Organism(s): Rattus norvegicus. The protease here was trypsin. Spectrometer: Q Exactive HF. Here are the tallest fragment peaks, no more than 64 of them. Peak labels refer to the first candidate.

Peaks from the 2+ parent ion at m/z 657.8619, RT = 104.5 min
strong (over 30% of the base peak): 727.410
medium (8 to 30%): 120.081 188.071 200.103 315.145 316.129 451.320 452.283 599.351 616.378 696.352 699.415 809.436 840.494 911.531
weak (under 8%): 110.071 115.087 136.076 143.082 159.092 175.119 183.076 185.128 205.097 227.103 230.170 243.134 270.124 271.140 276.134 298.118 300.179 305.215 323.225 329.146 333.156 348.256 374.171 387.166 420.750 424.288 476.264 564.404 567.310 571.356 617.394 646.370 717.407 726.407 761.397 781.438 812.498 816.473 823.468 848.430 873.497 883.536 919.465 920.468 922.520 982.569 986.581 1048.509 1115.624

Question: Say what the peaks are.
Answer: int AA-CO = 115.087 | imm F = 120.081 | int AA = 143.082 | imm W = 159.092 | int LA = 185.128 | int AQ = 200.103 | y1 = 205.097 | int AAQ = 271.140 | int FQ = 276.134 | cleaved tag = 305.215 | y2-H2O = 315.145 | y2-NH3 = 316.129 | y2 = 333.156 | y3-NH3 = 387.166 | a1 = 424.288 | b1 = 452.283 | a2 = 571.356 | b2 = 599.351 | a3 = 699.415 | b3 = 727.410 | a4 = 812.498 | b4-NH3 = 823.468 | b4 = 840.494 | a5 = 883.536 | b5 = 911.531 | b6 = 982.569

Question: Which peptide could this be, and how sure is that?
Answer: (+304.21)-FFQLAAQW, probability 0.99